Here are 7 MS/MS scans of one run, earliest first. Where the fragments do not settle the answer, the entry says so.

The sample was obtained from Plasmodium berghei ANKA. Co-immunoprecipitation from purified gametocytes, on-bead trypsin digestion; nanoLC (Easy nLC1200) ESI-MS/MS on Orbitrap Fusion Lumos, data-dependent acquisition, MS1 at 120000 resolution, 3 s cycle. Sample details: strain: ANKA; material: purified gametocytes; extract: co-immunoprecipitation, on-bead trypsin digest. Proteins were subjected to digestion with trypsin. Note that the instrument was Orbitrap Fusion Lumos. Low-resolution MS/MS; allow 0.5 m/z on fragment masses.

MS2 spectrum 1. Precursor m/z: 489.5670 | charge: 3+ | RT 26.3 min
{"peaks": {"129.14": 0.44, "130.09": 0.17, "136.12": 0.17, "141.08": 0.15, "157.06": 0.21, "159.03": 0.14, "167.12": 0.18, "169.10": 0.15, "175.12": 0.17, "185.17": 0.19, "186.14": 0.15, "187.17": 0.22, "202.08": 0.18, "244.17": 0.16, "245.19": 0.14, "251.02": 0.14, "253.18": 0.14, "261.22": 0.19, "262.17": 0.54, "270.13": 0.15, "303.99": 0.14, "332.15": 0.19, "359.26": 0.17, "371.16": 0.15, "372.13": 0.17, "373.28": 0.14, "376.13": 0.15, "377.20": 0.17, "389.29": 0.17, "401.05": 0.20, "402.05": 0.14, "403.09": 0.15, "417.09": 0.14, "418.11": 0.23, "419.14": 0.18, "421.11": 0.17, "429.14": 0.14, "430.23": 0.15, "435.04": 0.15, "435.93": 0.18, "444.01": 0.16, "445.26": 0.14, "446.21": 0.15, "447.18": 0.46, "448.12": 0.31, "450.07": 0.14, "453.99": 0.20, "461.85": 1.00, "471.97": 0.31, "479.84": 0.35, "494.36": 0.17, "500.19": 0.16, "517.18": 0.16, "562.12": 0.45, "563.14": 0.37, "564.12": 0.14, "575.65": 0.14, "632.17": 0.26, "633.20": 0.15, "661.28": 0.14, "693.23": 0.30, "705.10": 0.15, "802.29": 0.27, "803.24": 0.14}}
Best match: SNDYK[+57.0215]GLDQQNK (likely)
Measured neutral mass: 1465.679 Da
Fragment matches:
129.14 y_1-H2O
479.84 b_4
802.29 y_7
632.17 y_5
418.11 b_7++
261.22 y_2
202.08 b_2
389.29 y_3
136.12 imm Y
494.36 y_8++
517.18 y_4
803.24 y_7 M+1
575.65 y_9++

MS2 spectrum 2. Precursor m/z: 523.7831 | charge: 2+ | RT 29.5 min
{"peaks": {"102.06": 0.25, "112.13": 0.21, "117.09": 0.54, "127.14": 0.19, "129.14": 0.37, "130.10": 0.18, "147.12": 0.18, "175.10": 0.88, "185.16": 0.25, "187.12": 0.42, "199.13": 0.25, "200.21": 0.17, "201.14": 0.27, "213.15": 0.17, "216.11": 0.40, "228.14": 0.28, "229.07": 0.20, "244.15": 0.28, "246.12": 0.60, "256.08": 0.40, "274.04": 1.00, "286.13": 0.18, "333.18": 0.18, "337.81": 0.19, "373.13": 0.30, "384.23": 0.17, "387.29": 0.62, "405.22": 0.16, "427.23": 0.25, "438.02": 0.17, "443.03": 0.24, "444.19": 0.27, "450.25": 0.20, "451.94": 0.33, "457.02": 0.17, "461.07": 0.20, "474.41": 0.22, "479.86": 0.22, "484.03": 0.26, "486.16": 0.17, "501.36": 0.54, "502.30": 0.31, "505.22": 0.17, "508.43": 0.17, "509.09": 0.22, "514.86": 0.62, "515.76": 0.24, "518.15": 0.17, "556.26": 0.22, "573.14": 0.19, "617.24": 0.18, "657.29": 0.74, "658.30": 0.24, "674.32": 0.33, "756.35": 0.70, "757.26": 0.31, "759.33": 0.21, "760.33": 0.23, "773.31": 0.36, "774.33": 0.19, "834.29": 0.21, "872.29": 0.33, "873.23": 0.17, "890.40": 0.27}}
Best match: [+57.0215]-SEVTELRR (toss-up); else SE[+57.0215]VTELRR (long shot)
Measured neutral mass: 1045.552 Da
Fragment matches (first sequence):
274.04 b_2
175.10 y_1
387.29 y_6++
514.86 p-H2O++
246.12 a_2
117.09 a_1
256.08 b_2-H2O
773.31 y_6
872.29 b_7
674.32 y_5
451.94 y_7++
373.13 b_3
444.19 y_3
427.23 y_3-NH3
556.26 y_4-NH3
774.33 y_6 M+1
337.81 y_5++
573.14 y_4
873.23 b_7 M+1

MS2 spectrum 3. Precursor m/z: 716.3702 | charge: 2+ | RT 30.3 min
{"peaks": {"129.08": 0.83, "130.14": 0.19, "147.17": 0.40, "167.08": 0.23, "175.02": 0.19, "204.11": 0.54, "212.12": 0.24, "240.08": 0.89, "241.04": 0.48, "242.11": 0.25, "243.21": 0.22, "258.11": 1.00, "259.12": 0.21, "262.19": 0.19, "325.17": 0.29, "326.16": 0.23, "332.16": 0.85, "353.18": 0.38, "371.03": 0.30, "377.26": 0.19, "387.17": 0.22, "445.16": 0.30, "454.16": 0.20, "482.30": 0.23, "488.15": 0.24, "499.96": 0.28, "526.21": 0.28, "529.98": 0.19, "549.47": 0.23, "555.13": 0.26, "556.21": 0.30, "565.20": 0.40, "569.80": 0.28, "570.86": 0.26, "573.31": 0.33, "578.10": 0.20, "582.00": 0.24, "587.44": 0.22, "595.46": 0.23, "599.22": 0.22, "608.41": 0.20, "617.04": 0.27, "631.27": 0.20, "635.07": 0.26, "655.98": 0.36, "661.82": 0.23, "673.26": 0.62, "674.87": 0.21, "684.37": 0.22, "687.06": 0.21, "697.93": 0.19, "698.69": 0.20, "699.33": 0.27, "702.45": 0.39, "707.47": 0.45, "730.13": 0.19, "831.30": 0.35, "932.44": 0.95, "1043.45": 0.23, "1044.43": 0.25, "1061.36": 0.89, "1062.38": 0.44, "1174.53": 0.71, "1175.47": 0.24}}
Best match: EQIETEEQIK[+57.0215]K (likely); else EQIETEEQIKK[+57.0215] (long shot)
Measured neutral mass: 1430.726 Da
Fragment matches (first sequence):
258.11 b_2
932.44 y_7
1061.36 y_8
240.08 b_2-H2O
332.16 y_2
129.08 y_1-H2O
1174.53 y_9
707.47 p-H2O++
1062.38 y_8 M+1
147.17 y_1
702.45 y_5
353.18 b_3-H2O
831.30 y_6
573.31 y_4
371.03 b_3
445.16 y_3
499.96 b_4
1044.43 y_8-NH3
1175.47 y_9 M+1
1043.45 y_8-H2O
482.30 b_4-H2O
684.37 y_5-H2O
730.13 b_6

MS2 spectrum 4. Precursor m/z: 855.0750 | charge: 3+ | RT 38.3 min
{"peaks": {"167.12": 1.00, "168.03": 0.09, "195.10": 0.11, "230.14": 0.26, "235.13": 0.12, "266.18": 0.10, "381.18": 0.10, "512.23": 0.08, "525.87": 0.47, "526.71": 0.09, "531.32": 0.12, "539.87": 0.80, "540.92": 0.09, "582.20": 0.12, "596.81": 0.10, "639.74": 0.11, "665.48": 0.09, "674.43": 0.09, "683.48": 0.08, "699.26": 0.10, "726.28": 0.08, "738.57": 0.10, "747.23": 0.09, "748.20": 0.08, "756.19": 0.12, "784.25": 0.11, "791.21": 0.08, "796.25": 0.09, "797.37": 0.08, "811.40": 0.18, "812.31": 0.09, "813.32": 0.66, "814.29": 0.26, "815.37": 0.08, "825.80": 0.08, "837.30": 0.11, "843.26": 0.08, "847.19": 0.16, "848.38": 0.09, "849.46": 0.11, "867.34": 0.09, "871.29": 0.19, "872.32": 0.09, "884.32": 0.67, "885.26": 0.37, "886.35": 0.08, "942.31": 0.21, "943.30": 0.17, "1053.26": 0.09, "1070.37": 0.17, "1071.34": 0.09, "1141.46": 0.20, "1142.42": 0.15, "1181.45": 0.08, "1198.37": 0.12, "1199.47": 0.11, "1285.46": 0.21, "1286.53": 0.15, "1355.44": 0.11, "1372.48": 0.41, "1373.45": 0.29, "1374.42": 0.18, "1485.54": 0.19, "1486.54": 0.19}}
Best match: RLLEGEDAH[+57.0215]LSSQQASGQSYSSR (toss-up)
Measured neutral mass: 2562.203 Da
Fragment matches:
539.87 b_9++
884.32 b_8
813.32 b_7
1372.48 y_13
885.26 b_8 M+1
1373.45 y_13 M+1
814.29 b_7 M+1
1285.46 y_12
942.31 y_9
1485.54 y_14
1486.54 y_14 M+1
871.29 y_8
811.40 b_14++
1070.37 y_10
847.19 b_15++
1286.53 y_12 M+1
1198.37 y_11
582.20 y_5-NH3
1199.47 y_11 M+1
639.74 b_11++
784.25 y_7
1355.44 y_13-NH3
747.23 b_13++
872.32 y_8 M+1
674.43 b_12-H2O++
1071.34 y_10 M+1
796.25 b_7-NH3
1181.45 y_11-NH3
683.48 b_12++

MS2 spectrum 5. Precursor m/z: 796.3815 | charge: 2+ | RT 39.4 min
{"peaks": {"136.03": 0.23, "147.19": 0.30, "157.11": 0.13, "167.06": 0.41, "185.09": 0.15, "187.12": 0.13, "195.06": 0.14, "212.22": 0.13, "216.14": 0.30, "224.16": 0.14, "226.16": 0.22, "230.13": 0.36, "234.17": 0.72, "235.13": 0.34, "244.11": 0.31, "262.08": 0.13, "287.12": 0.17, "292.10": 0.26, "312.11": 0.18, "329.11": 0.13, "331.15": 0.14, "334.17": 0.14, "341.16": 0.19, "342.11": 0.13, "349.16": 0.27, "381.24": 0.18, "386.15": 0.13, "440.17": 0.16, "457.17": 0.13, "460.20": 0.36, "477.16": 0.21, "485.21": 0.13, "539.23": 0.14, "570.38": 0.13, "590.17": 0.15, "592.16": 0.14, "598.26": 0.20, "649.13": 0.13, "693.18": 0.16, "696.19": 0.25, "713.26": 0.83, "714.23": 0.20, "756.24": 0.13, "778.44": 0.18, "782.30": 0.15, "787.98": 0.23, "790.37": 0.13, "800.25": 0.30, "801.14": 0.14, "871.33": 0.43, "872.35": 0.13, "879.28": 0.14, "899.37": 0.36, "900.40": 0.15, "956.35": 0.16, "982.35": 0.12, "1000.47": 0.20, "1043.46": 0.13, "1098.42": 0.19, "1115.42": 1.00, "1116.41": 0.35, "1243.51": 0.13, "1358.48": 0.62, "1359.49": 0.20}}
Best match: RD[+57.0215]GVLDSVTDQDSK (likely); else [+57.0215]-RDGVLDSVTDQDSK (long shot)
Measured neutral mass: 1590.748 Da
Fragment matches (first sequence):
1115.42 b_10
713.26 b_6
234.17 y_2
1358.48 b_12
899.37 b_8
1116.41 b_10 M+1
800.25 b_7
216.14 y_2-H2O
147.19 y_1
349.16 y_3
696.19 b_6-NH3
477.16 y_4
714.23 b_6 M+1
598.26 b_5
1359.49 b_12 M+1
1000.47 b_9
1098.42 b_10-NH3
312.11 b_2-NH3
440.17 y_8++
693.18 y_6
900.40 b_8 M+1
782.30 b_7-H2O
592.16 y_5
801.14 b_7 M+1
879.28 y_8
331.15 y_3-H2O
1243.51 b_11
457.17 a_4
386.15 b_3
485.21 b_4
329.11 b_2
982.35 b_9-H2O

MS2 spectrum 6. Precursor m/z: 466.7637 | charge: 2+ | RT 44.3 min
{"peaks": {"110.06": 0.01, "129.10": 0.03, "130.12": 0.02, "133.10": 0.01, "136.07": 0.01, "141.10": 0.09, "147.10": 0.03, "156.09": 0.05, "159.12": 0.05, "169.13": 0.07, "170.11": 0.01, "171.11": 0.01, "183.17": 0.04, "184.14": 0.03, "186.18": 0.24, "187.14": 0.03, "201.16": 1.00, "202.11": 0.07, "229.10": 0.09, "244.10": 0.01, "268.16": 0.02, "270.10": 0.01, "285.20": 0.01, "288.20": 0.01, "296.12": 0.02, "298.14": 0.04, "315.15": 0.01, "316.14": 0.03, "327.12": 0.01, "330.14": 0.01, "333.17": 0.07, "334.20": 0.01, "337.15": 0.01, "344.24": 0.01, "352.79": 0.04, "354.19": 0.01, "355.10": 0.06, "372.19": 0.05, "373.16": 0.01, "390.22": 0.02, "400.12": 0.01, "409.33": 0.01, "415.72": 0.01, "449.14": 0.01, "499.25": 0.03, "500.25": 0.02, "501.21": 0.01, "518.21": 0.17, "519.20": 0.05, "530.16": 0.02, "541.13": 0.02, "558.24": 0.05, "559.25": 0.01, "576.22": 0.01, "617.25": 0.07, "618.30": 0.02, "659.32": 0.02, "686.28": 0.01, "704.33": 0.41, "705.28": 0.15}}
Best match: DISVK[+57.0215]WK (likely)
Measured neutral mass: 931.513 Da
Fragment matches:
201.16 a_2
704.33 y_5
518.21 y_3
705.28 y_5 M+1
229.10 b_2
333.17 y_2
159.12 imm W
519.20 y_3 M+1
298.14 b_3-H2O
352.79 y_5++
147.10 y_1
129.10 y_1-H2O

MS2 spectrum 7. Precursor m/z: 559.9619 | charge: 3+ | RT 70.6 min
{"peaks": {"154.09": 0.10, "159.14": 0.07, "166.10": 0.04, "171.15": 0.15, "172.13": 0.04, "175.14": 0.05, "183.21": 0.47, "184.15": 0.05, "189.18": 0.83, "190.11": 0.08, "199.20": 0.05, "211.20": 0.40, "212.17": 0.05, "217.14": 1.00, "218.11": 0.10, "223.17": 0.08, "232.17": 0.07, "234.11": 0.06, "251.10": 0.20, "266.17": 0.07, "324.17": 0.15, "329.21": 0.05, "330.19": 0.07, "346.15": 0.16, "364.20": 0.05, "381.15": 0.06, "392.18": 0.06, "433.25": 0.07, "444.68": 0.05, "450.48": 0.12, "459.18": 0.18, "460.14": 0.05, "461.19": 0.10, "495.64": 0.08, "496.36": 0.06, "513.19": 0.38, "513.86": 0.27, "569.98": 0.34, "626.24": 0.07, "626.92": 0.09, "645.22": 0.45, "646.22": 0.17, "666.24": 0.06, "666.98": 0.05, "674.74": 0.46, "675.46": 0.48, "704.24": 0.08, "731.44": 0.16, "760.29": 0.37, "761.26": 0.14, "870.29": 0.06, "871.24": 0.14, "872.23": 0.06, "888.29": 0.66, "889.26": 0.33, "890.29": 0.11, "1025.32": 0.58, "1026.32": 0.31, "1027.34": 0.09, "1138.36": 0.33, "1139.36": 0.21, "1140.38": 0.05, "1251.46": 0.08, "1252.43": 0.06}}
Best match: SELPILHQDWLNGR (near certain)
Mods: none
Intensity explained: 68%
Measured neutral mass: 1676.864 Da
Order not shown by the fragments: S1-E2
Fragment matches:
217.14 b_2
189.18 a_2
888.29 y_7
1025.32 y_8
674.74 y_11++
645.22 y_5
513.19 y_8++
760.29 y_6
569.98 y_9++
1138.36 y_9
889.26 y_7 M+1
1026.32 y_8 M+1
1139.36 y_9 M+1
459.18 y_4
646.22 y_5 M+1
731.44 y_12++
346.15 y_3
761.26 y_6 M+1
871.24 y_7-NH3
450.48 y_11+++ or b_8-H2O++
1251.46 y_10
626.24 y_10++
330.19 b_3
232.17 y_2
159.14 imm W
872.23 y_7-NH3 M+1
1252.43 y_10 M+1
870.29 y_7-H2O
444.68 y_7++
666.98 b_11++
175.14 y_1
329.21 y_3-NH3
460.14 y_4 M+1